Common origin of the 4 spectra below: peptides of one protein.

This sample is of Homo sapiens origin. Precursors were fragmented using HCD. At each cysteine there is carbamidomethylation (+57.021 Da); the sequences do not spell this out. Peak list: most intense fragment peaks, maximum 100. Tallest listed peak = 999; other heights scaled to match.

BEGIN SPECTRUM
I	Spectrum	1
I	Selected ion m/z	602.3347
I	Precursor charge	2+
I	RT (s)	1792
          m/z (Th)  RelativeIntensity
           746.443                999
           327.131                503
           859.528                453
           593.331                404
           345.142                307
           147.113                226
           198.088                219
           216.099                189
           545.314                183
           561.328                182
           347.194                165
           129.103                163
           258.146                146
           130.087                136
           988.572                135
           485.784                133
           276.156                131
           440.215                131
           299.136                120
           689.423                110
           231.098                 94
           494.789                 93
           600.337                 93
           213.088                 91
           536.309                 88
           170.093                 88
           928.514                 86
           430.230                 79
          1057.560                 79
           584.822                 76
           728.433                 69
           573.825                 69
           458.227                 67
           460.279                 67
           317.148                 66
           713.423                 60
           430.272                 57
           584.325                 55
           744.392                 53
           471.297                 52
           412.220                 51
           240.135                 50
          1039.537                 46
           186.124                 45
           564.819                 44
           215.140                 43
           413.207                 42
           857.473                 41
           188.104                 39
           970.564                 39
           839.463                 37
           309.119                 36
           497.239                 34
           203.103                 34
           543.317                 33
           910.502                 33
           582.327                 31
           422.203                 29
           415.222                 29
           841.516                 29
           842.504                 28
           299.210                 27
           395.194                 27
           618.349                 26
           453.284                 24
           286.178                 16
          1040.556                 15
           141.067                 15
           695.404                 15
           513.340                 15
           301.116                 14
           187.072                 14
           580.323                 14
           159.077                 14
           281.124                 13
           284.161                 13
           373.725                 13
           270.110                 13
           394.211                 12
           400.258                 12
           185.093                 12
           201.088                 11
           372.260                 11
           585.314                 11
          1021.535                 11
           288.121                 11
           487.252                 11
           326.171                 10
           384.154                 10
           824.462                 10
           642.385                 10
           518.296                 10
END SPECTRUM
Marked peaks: 147.113 y1 +K, 276.156 y2 +E, 347.194 y3 +A, 460.279 y4 +L, 561.328 y5 +T, 689.423 y6 +K, 746.443 y7 +G, 373.725 y7^2, 859.528 y8 +I, 430.272 y8^2, 988.572 y9 +E, 494.789 y9^2, 545.314 y10^2 +T, 573.825 y11^2 +G, 216.099 b3 +GGT, 345.142 b4 +E, 458.227 b5 +I, 744.392 b8 +GKT, 857.473 b9 +L, 928.514 b10 +A, 1057.560 b11 +E, 129.103 y1-H2O, 130.087 y1-NH3, 258.146 y2-H2O, 543.317 y5-H2O, 728.433 y7-H2O, 841.516 y8-H2O, 842.504 y8-NH3, 970.564 y9-H2O, 485.784 y9-H2O^2, 536.309 y10-H2O^2, 564.819 y11-H2O^2, 198.088 b3-H2O, 327.131 b4-H2O, 440.215 b5-H2O, 497.239 b6-H2O, 839.463 b9-H2O, 910.502 b10-H2O, 1039.537 b11-H2O, 188.104 a3, 317.148 a4, 430.230 a5, 593.331 precursor-H2O^2, 141.067 int. GT-H2O, 159.077 int. GT, 186.124 int. GK, 201.088 int. AE, 203.103 int. TE-CO, 213.088 int. TE-H2O, 215.140 int. TL, 231.098 int. TE, 270.110 int. GTE-H2O, 286.178 int. TLA, 288.121 int. GTE, 299.210 int. IGK, 400.258 int. IGKT, 415.222 int. TLAE
Best match: GGTEIGKTLAEK, confident, 99%

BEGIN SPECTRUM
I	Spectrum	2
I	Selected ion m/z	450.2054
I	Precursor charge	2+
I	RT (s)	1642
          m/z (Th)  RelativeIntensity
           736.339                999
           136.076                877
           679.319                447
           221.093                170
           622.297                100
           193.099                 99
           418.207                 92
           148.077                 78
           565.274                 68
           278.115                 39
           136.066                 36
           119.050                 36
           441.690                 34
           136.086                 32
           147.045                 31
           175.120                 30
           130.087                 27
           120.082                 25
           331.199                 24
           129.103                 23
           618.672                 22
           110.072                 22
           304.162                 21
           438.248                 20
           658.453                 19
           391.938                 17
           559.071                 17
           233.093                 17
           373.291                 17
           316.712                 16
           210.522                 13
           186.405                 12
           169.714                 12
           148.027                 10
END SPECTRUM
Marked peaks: 175.120 y1 +R, 304.162 y2 +E, 418.207 y3 +N, 565.274 y4 +F, 622.297 y5 +G, 679.319 y6 +G, 736.339 y7 +G, 221.093 b2 +YG, 278.115 b3 +G, 193.099 a2, 441.690 precursor-NH3^2, 120.082 F immonium, 136.076 Y immonium
Best match: YGGGFNER, confident, 99%

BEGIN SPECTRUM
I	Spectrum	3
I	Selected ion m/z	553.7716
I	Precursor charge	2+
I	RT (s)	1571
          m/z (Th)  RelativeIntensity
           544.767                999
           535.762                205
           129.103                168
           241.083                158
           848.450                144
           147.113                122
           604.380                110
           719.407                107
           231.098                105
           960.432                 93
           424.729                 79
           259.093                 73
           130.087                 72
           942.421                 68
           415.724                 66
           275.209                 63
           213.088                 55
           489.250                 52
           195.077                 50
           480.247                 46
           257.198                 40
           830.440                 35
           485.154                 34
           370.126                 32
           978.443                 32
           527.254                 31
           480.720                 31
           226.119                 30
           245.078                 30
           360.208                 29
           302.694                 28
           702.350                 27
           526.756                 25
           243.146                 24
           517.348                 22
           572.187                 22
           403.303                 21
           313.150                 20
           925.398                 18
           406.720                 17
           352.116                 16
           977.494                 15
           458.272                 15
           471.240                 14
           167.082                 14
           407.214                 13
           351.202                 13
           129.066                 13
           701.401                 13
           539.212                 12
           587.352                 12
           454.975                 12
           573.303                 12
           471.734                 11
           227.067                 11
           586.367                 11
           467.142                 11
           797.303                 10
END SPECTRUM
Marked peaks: 147.113 y1 +K, 275.209 y2 +K, 403.303 y3 +K, 517.348 y4 +N, 604.380 y5 +S, 302.694 y5^2, 719.407 y6 +D, 360.208 y6^2, 848.450 y7 +E, 424.729 y7^2, 977.494 y8 +E, 489.250 y8^2, 259.093 b2 +EE, 960.432 b8, 480.720 b8^2, 129.103 y1-H2O, 130.087 y1-NH3, 257.198 y2-H2O, 586.367 y5-H2O, 587.352 y5-NH3, 701.401 y6-H2O, 351.202 y6-H2O^2, 830.440 y7-H2O, 415.724 y7-H2O^2, 480.247 y8-H2O^2, 241.083 b2-H2O, 370.126 b3-H2O, 485.154 b4-H2O, 572.187 b5-H2O, 942.421 b8-H2O, 231.098 a2, 544.767 precursor-H2O^2, 227.067 int. ED-H2O, 243.146 int. NK, 245.078 int. ED, 458.272 int. SNKK
Best match: EEEDSNKKK, confident, 99%

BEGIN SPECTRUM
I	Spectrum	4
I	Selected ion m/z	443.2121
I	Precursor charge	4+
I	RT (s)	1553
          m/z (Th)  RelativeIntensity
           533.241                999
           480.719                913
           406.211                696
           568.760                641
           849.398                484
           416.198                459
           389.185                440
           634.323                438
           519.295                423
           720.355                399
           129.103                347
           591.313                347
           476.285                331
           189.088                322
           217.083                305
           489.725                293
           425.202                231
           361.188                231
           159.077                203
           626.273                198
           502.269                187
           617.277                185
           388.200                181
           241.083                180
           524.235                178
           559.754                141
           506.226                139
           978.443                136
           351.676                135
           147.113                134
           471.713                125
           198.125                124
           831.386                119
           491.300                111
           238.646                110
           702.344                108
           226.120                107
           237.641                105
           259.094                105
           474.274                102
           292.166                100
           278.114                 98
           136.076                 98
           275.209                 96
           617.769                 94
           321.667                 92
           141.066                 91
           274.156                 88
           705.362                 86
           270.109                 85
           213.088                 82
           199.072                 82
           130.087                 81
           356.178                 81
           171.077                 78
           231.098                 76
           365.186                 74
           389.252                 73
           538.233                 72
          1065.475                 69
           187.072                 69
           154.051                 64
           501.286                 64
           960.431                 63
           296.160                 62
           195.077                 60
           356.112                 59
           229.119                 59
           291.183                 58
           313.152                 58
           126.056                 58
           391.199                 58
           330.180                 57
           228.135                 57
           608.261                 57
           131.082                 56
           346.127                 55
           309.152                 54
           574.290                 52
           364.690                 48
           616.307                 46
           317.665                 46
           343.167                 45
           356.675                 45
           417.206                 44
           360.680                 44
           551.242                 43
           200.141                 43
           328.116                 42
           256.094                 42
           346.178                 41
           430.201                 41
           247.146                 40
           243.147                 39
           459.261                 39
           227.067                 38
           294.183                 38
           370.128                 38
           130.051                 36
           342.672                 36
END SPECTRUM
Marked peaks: 147.113 y1 +K, 275.209 y2 +K, 389.252 y3 +N, 476.285 y4 +S, 238.646 y4^2, 591.313 y5 +D, 296.160 y5^2, 720.355 y6 +E, 360.680 y6^2, 849.398 y7 +E, 425.202 y7^2, 978.443 y8 +E, 489.725 y8^2, 1065.475 y9 +S, 533.241 y9^2, 568.760 y10^2 +A, 626.273 y11^2 +D, 292.166 b2 +KY, 406.211 b3 +N, 519.295 b4 +L, 634.323 b5 +D, 317.665 b5^2, 705.362 b6 +A, 129.103 y1-H2O, 130.087 y1-NH3, 459.261 y4-NH3, 574.290 y5-NH3, 702.344 y6-H2O, 351.676 y6-H2O^2, 831.386 y7-H2O, 416.198 y7-H2O^2, 960.431 y8-H2O, 480.719 y8-H2O^2, 524.235 y9-H2O^2, 559.754 y10-H2O^2, 274.156 b2-H2O, 388.200 b3-H2O, 389.185 b3-NH3, 501.286 b4-H2O, 502.269 b4-NH3, 616.307 b5-H2O, 309.152 b5-NH3^2, 491.300 a4, 131.082 int. AS-CO, 141.066 int. AS-H2O, 159.077 int. AS, 187.072 int. DA, 189.088 int. SE-CO, 199.072 int. SE-H2O, 200.141 int. NL-CO, 217.083 int. SE, 228.135 int. NL, 229.119 int. LD, 231.098 int. EE-CO, 241.083 int. EE-H2O, 243.147 int. NK, 259.094 int. EE, 278.114 int. YN, 328.116 int. SEE-H2O, 330.180 int. SNK, 346.127 int. SEE, 391.199 int. YNL, 506.226 int. YNLD, 136.076 Y immonium
Best match: KYNLDASEEEDSNKK, confident, 99%

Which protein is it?
Zinc finger Ran-binding domain-containing protein 2 (ZRANB2, O95218).

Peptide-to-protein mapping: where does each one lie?
GGTEIGKTLAEK (48-59), YGGGFNER (102-109), KYNLDASEEEDSNKK (182-196), EEEDSNKKK (189-197).

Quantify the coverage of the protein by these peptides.
That is 36 of 330 residues, so 11%.